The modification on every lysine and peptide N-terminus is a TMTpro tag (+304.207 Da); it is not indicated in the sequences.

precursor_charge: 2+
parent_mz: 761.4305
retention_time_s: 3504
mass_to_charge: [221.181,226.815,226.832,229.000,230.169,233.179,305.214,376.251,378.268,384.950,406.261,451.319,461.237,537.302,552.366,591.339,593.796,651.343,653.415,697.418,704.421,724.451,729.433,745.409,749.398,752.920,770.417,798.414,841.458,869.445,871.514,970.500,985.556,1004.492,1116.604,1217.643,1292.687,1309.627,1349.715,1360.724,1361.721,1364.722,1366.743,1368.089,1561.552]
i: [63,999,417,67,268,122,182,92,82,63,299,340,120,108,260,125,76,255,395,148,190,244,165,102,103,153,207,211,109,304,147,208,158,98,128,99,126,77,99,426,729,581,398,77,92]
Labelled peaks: 451.319 y1+, 552.366 y2+, 653.415 y3+, 724.451 y4+, 871.514 y5+, 985.556 y6+, 1116.604 y7+, 406.261 b1+, 537.302 b2+, 651.343 b3+, 798.414 b4+, 869.445 b5+, 970.500 b6+, 378.268 a1+, 770.417 a4+, 841.458 a5+, 752.920 precursor-NH3++, 305.214 whole tag
Leading candidate: TMNFATTK, probability 99%
Modifications: only the fixed ones
Molecular formula: C55[13C]14H114N12[15N]4O19S
Monoisotopic mass: 1520.8518 Da
Mass error: -3.5 ppm
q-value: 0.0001
Protein's organism: Bdellovibrio bacteriovorus
Observed mass: 1520.846 Da

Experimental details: The origin of the sample is Bdellovibrio bacteriovorus HD100. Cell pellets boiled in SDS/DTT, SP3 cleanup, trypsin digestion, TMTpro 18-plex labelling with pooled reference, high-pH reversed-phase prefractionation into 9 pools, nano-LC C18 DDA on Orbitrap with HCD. The sample: strain: HD100 and K-12 MG1655; material: cell pellet; genotype: wild type; medium: Ca/HEPES buffer. The protease here was trypsin. The instrument in this experiment was Orbitrap Fusion Lumos.